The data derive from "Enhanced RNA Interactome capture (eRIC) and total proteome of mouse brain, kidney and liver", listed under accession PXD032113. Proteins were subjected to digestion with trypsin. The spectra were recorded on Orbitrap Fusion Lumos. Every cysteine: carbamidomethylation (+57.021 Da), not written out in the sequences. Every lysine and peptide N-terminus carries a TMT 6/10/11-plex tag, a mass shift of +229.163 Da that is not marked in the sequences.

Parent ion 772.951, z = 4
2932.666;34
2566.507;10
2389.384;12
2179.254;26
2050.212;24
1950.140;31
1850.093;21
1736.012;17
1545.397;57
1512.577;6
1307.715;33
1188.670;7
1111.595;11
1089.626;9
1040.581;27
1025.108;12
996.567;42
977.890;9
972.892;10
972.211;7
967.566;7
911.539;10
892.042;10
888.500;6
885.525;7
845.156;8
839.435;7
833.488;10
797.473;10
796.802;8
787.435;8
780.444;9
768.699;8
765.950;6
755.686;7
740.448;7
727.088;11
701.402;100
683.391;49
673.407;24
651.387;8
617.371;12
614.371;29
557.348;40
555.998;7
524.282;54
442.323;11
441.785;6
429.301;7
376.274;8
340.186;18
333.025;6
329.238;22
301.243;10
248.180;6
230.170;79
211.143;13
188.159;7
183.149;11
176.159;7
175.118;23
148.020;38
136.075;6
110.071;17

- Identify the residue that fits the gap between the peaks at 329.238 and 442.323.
  Measured gap 113.085 versus residue mass 113.084: a match to leucine or isoleucine (L/I).

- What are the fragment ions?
  y(1)	175.118
y(4)	524.282
y(6)	996.567
y(7)	1111.595
y(9)	1307.715
y(11)	1736.012
y(13)	1950.140
y(14)(2+)	1025.108
y(15)(2+)	1089.626
y(17)(3+)	796.802
b(1)	329.238
b(2)	442.323
b(3)	557.348
b(4)	614.371
b(5)	701.402
b(7)	911.539
b(8)	1040.581
b(5)-H2O	683.391
b(6)-H2O	780.444
a(1)	301.243
a(5)	673.407
precursor-NH3(4+)	768.699
PI-CO internal	183.149
PI internal	211.143
PIE internal	340.186
AK internal	429.301
immonium Y	136.075
tag ion	230.170

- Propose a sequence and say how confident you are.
  VLDGSPIEVTLAKPVDKDSYVR
Est. probability: 0.99